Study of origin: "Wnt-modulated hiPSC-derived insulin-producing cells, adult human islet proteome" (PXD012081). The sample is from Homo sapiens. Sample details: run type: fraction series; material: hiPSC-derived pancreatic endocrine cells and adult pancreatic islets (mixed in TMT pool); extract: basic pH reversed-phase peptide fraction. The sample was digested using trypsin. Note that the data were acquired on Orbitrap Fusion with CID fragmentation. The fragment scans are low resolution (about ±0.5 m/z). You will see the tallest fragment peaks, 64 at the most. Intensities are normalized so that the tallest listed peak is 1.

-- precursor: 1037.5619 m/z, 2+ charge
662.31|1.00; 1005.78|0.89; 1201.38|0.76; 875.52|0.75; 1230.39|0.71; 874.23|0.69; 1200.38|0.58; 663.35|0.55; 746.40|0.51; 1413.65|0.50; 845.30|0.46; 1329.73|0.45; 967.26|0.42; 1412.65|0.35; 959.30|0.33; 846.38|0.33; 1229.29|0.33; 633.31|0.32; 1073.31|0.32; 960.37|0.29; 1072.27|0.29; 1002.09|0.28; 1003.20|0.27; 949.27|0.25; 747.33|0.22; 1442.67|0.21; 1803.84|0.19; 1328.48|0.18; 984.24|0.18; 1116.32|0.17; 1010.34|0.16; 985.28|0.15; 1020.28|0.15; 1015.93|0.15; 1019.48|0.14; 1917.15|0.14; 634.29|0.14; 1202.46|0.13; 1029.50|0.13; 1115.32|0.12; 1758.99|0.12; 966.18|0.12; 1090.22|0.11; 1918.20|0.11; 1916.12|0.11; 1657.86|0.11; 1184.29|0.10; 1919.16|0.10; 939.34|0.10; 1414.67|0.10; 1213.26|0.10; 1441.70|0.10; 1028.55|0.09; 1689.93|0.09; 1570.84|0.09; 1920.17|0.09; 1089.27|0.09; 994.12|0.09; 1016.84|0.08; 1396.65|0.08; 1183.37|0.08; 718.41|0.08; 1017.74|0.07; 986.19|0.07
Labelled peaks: y5 662.31 | y7 874.23 | b9 1200.38 | y5 M+1 663.35 | b5 746.40 | b6 845.30 | b11 1412.65 | b7 959.30 | y10 1229.29 | b4 633.31 | b8 1072.27 | y8 1002.09 | b5 M+1 747.33 | y11 1328.48 | y8-H2O 984.24 | b4 M+1 634.29 | y9 1115.32 | y12 1441.70 | precursor-H2O^2 1028.55 | b9-NH3 1183.37 | a5 718.41
Suggested sequence: (tmt)-STSQLVNLQPDYINPR (probable)
PTMs: a TMT 6/10/11-plex tag on the N-terminus
Molecular formula: C88[13C]4H149N24[15N]O29
Calculated monoisotopic mass: 2073.1058 Da
Precursor mass error: +1.7 ppm
Share of listed intensity explained: 42%
Backbone bonds with an ion: 7 of 15
Source protein: Constitutive coactivator of peroxisome proliferator-activated receptor gamma (FAM120B, Q96EK7)
Protein positions: 753-768
Taxon: Homo sapiens